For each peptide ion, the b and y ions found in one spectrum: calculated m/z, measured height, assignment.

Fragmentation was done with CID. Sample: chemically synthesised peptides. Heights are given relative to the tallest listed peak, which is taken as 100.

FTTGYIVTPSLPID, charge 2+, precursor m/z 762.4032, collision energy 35
'1390.762' '1' (b13)
'1277.678' '1' (b12)
'1275.683' '1' (y12)
'1180.625' '28' (b11)
'1174.635' '1' (y11)
'1117.614' '1' (y10)
'1067.541' '2' (b10)
'980.509' '1' (b9)
'954.551' '9' (y9)
'883.456' '49' (b8)
'841.467' '11' (y8)
'782.408' '52' (b7)
'742.398' '100' (y7)
'683.340' '11' (b6)
'641.350' '76' (y6)
'570.256' '6' (b5)
'544.298' '2' (y5)
'457.266' '2' (y4)
'407.193' '1' (b4)
'350.171' '1' (b3)
'344.182' '17' (y3)
'249.123' '1' (b2)
'247.129' '1' (y2)

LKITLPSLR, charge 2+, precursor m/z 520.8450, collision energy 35
'927.599' '1' (y8)
'866.571' '1' (b8)
'799.504' '100' (y7)
'753.487' '1' (b7)
'686.420' '52' (y6)
'666.455' '1' (b6)
'585.372' '11' (y5)
'569.402' '20' (b5)
'472.288' '37' (y4)
'464.303' '15' (y8++)
'456.318' '7' (b4)
'400.255' '1' (y7++)
'375.235' '1' (y3)
'355.270' '19' (b3)
'333.731' '1' (b6++)
'293.190' '1' (y5++)
'288.203' '1' (y2)
'242.186' '30' (b2)
'228.663' '1' (b4++)
'175.119' '1' (y1)

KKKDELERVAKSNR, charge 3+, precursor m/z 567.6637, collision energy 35
'1197.695' '1' (b10)
'871.488' '2' (b7)
'830.495' '1' (y7)
'786.944' '83' (y13++)
'763.936' '4' (b13++)
'722.897' '100' (y12++)
'706.915' '2' (b12++)
'674.394' '2' (y6)
'663.399' '1' (b11++)
'658.849' '37' (y11++)
'629.362' '3' (b5)
'601.336' '36' (y10++)
'599.351' '3' (b10++)
'575.326' '1' (y5)
'536.815' '13' (y9++)
'514.298' '3' (b8++)
'504.289' '2' (y4)
'500.319' '5' (b4)
'415.751' '7' (y7++)
'385.292' '1' (b3)
'376.194' '1' (y3)
'337.701' '1' (y6++)
'257.197' '4' (b2)
'175.119' '1' (y1)

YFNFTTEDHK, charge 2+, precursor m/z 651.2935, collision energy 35
'1155.474' '11' (b9)
'1138.516' '5' (y9)
'1018.415' '10' (b8)
'991.448' '100' (y8)
'903.388' '2' (b7)
'877.405' '55' (y7)
'774.346' '2' (b6)
'730.337' '81' (y6)
'673.298' '4' (b5)
'629.289' '47' (y5)
'578.241' '2' (b9++)
'572.250' '14' (b4)
'569.762' '31' (y9++)
'528.241' '11' (y4)
'496.228' '47' (y8++)
'439.206' '3' (y7++)
'425.182' '35' (b3)
'399.199' '9' (y3)
'365.672' '1' (y6++)
'315.148' '1' (y5++)
'311.139' '29' (b2)
'284.172' '27' (y2)

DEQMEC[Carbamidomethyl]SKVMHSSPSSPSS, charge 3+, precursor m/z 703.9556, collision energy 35
'1737.724' '1' (y16)
'1549.608' '1' (b13)
'1317.610' '1' (y13)
'1238.485' '1' (b10)
'1230.578' '1' (y12)
'1107.445' '2' (b9)
'1102.483' '1' (y11)
'1008.376' '1' (b8)
'1003.415' '11' (y10)
'1002.908' '13' (b18++)
'997.916' '1' (y18++)
'959.392' '5' (b17++)
'933.395' '7' (y17++)
'910.866' '100' (b16++)
'880.281' '2' (b7)
'872.374' '6' (y9)
'869.366' '3' (y16++)
'867.350' '16' (b15++)
'823.834' '2' (b14++)
'793.249' '3' (b6)
'775.308' '10' (b13++)
'735.316' '3' (y8)
'731.792' '2' (b12++)
'659.309' '16' (y13++)
'648.284' '8' (y7)
'619.746' '9' (b10++)
'561.251' '5' (y6)
'554.226' '4' (b9++)
'551.745' '2' (y11++)
'504.692' '2' (b8++)
'504.176' '2' (b4)
'502.211' '4' (y10++)
'464.199' '1' (y5)
'436.691' '2' (y9++)
'377.167' '1' (y4)
'373.135' '2' (b3)
'290.135' '10' (y3)
'245.077' '2' (b2)

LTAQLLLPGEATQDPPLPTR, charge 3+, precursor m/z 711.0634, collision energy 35
'1451.774' '9' (b14)
'1336.747' '1' (b13)
'1208.688' '4' (b12)
'1107.641' '8' (b11)
'1095.579' '3' (y10)
'1036.604' '3' (b10)
'1024.542' '6' (y9)
'959.026' '10' (y18++)
'923.507' '8' (y17++)
'923.495' '8' (y8)
'907.561' '1' (b9)
'859.478' '5' (y16++)
'850.540' '8' (b8)
'795.436' '15' (y7)
'753.487' '63' (b7)
'746.394' '34' (y14++)
'689.852' '100' (y13++)
'680.409' '40' (y6)
'641.325' '13' (y12++)
'640.403' '33' (b6)
'612.815' '10' (y11++)
'583.356' '15' (y5)
'548.293' '3' (y10++)
'527.319' '4' (b5)
'486.303' '4' (y4)
'462.251' '5' (y8++)
'414.235' '3' (b4)
'398.222' '3' (y7++)
'373.219' '46' (y3)
'340.708' '20' (y6++)
'292.182' '3' (y5++)
'286.176' '1' (b3)
'276.167' '1' (y2)
'215.139' '2' (b2)

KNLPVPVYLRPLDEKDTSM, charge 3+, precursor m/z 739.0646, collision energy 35
'1859.957' '1' (y16)
'1763.021' '1' (b15)
'1762.904' '1' (y15)
'1663.836' '3' (y14)
'1634.927' '1' (b14)
'1566.783' '1' (y13)
'1505.884' '1' (b13)
'1467.715' '1' (y12)
'1390.857' '1' (b12)
'1304.651' '1' (y11)
'1277.773' '1' (b11)
'1191.567' '1' (y10)
'1180.720' '1' (b10)
'1044.046' '60' (y18++)
'1035.466' '10' (y9)
'1033.568' '1' (b18++)
'1024.619' '1' (b9)
'990.052' '3' (b17++)
'987.024' '29' (y17++)
'939.528' '8' (b16++)
'938.414' '1' (y8)
'930.482' '100' (y16++)
'911.535' '1' (b8)
'882.014' '10' (b15++)
'881.956' '10' (y15++)
'832.422' '52' (y14++)
'825.329' '5' (y7)
'817.967' '7' (b14++)
'753.446' '21' (b13++)
'748.472' '2' (b7)
'734.361' '1' (y12++)
'710.303' '14' (y6)
'695.932' '6' (b12++)
'652.829' '1' (y11++)
'649.403' '1' (b6)
'639.390' '1' (b11++)
'596.287' '1' (y10++)
'590.864' '7' (b10++)
'581.260' '2' (y5)
'552.350' '4' (b5)
'518.237' '1' (y9++)
'469.710' '1' (y8++)
'456.271' '1' (b8++)
'453.282' '1' (b4)
'453.165' '1' (y4)
'413.168' '1' (y7++)
'374.739' '1' (b7++)
'356.229' '5' (b3)
'338.138' '7' (y3)
'325.205' '1' (b6++)
'291.134' '1' (y5++)
'243.145' '1' (b2)
'237.090' '1' (y2)
'227.145' '1' (b4++)

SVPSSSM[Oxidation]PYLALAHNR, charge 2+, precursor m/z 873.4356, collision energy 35
'1571.752' '1' (b15)
'1559.763' '2' (y14)
'1462.711' '1' (y13)
'1457.709' '2' (b14)
'1375.679' '1' (y12)
'1320.650' '1' (b13)
'1288.647' '2' (y11)
'1249.613' '1' (b12)
'1201.615' '3' (y10)
'1136.529' '1' (b11)
'1065.492' '1' (b10)
'1054.579' '16' (y9)
'957.526' '1' (y8)
'952.408' '1' (b9)
'794.463' '3' (y7)
'789.345' '1' (b8)
'786.380' '1' (b15++)
'780.385' '100' (y14++)
'731.859' '1' (y13++)
'729.358' '1' (b14++)
'692.292' '2' (b7)
'688.343' '3' (y12++)
'681.379' '5' (y6)
'644.827' '1' (y11++)
'610.342' '3' (y5)
'601.311' '2' (y10++)
'545.257' '1' (b6)
'497.258' '5' (y4)
'479.267' '1' (y8++)
'458.225' '1' (b5)
'426.221' '3' (y3)
'371.193' '1' (b4)
'289.162' '1' (y2)
'284.160' '1' (b3)

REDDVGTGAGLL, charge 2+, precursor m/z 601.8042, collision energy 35
'1071.506' '6' (b11)
'1046.500' '1' (y11)
'958.422' '36' (b10)
'917.457' '1' (y10)
'901.401' '15' (b9)
'830.364' '4' (b8)
'802.430' '1' (y9)
'773.342' '13' (b7)
'687.404' '3' (y8)
'672.295' '4' (b6)
'615.273' '21' (b5)
'588.335' '15' (y7)
'536.257' '100' (b11++)
'531.314' '5' (y6)
'516.205' '4' (b4)
'479.715' '24' (b10++)
'451.204' '3' (b9++)
'430.266' '7' (y5)
'415.686' '1' (b8++)
'401.178' '1' (b3)
'387.175' '1' (b7++)
'373.245' '2' (y4)
'302.207' '5' (y3)
'286.151' '1' (b2)
'245.186' '3' (y2)

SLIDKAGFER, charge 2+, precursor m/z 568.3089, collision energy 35
'961.499' '9' (b9)
'935.495' '33' (y8)
'832.456' '2' (b8)
'822.410' '80' (y7)
'707.383' '57' (y6)
'685.388' '2' (b7)
'628.366' '20' (b6)
'579.289' '86' (y5)
'557.329' '5' (b5)
'524.793' '11' (y9++)
'508.251' '58' (y4)
'481.253' '1' (b9++)
'468.251' '100' (y8++)
'451.230' '10' (y3)
'429.234' '16' (b4)
'416.732' '1' (b8++)
'411.709' '18' (y7++)
'354.195' '17' (y6++)
'343.198' '1' (b7++)
'314.207' '7' (b3)
'304.162' '3' (y2)
'290.148' '1' (y5++)
'279.168' '1' (b5++)
'201.123' '21' (b2)
'175.119' '6' (y1)

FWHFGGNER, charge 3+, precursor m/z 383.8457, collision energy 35
'846.368' '1' (b7)
'816.375' '1' (y7)
'732.325' '1' (b6)
'679.316' '21' (y6)
'675.304' '1' (b5)
'618.282' '1' (b4)
'532.247' '28' (y5)
'501.731' '100' (y8++)
'488.209' '7' (b8++)
'475.226' '18' (y4)
'471.214' '30' (b3)
'423.688' '2' (b7++)
'418.204' '7' (y3)
'408.691' '43' (y7++)
'366.666' '6' (b6++)
'340.162' '31' (y6++)
'338.156' '4' (b5++)
'334.155' '4' (b2)
'309.645' '3' (b4++)
'304.162' '6' (y2)
'238.117' '1' (y4++)
'236.111' '2' (b3++)
'209.606' '1' (y3++)
'175.119' '13' (y1)